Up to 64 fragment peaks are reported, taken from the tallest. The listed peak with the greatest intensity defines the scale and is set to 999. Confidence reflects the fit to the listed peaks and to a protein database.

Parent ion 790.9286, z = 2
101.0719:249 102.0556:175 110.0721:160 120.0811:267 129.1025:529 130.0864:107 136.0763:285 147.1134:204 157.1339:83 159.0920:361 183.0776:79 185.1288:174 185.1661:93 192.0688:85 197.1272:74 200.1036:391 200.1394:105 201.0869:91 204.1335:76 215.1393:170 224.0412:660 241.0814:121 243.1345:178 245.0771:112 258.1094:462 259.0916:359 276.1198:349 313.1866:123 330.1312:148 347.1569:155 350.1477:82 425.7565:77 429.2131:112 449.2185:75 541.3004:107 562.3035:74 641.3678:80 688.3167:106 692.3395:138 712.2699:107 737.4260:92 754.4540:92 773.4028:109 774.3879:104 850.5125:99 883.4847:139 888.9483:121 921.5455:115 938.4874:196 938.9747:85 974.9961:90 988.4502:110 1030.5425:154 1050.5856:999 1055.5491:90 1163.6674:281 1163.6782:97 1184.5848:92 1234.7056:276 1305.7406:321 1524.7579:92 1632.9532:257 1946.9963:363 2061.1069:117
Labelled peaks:
276.1198 → y2
347.1569 → y3
541.3004 → b5
737.4260 → b7
850.5125 → b8
425.7565 → b8^2
921.5455 → b9
1050.5856 → b10
1163.6674 → b11
1234.7056 → b12
1305.7406 → b13
258.1094 → y2-H2O
259.0916 → y2-NH3
330.1312 → y3-NH3
313.1866 → a3
101.0719 → Q immonium
102.0556 → E immonium
Peptide: KPDSLPVLAELAAQE (confidence 99%)
Mods: none; Chemical formula: C70H117N17O24; Calculated monoisotopic mass: 1579.8457 Da; Error: -2.0 ppm; Intensity explained: 37%; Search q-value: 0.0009; Protein's organism: Bacillus subtilis; Neutral mass: 1579.843 Da; Cleavage: one end was not made by the enzyme; Residues whose order the peaks leave open: K1-L5, P6-V7, Q14-E15

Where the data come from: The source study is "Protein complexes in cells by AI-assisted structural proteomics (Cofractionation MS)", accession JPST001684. Sample origin: Bacillus subtilis subsp. subtilis str. 168. Sample details: strain: 168. Peptides were produced with trypsin as the protease. The data come from Q Exactive.